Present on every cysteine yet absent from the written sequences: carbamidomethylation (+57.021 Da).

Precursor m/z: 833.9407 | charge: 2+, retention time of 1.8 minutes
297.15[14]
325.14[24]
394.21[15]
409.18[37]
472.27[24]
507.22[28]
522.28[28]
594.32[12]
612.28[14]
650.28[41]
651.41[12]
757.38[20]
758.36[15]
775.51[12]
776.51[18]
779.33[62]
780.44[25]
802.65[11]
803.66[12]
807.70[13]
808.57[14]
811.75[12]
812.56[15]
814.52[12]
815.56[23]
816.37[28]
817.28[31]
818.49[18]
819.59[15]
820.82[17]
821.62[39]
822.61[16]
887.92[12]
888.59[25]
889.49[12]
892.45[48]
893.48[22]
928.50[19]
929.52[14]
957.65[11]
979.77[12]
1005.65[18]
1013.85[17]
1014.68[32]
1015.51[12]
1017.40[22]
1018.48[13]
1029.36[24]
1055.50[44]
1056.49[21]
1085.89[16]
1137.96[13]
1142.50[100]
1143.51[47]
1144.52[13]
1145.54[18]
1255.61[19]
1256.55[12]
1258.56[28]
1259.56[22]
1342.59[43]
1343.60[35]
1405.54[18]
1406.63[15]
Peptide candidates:
1. (+26)-QGISLSYLEQLFSR (prob. 85%)
2. none of these (prob. 15%)
Mods: an acetaldehyde adduct on the N-terminus
Calculated mass: 1665.8726 Da
Intensity explained: 59%
Bonds covered: 10 of 13
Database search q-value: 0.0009
Precursor neutral mass: 1665.867 Da
Assigned peaks:
a3 297.15
b3 325.14
b4-H2O 394.21
y3 409.18
b5-H2O 507.22
y4 522.28
b6-H2O 594.32
b6 612.28
y5 650.28
y5 13C 651.41
b7-H2O or y13(2+) 757.38
y6 779.33
y6 13C 780.44
y7 892.45
y7 13C 893.48
b9 1017.40
b9 13C 1018.48
y8 1055.50
y8 13C 1056.49
y9 1142.50
y9 13C 1143.51
b10 1145.54
y10 1255.61
y10 13C 1256.55
b11 1258.56
b11 13C 1259.56
y11 1342.59
y11 13C 1343.60
b12 1405.54
b12 13C 1406.63

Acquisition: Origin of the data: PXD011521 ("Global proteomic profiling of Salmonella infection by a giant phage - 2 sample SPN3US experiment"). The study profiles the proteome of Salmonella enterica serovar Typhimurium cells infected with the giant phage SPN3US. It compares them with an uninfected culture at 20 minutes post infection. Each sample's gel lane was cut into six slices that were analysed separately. Proteolytic enzyme: trypsin. MS instrument: LTQ Orbitrap Velos. Low-resolution MS/MS; allow 0.5 m/z on fragment masses.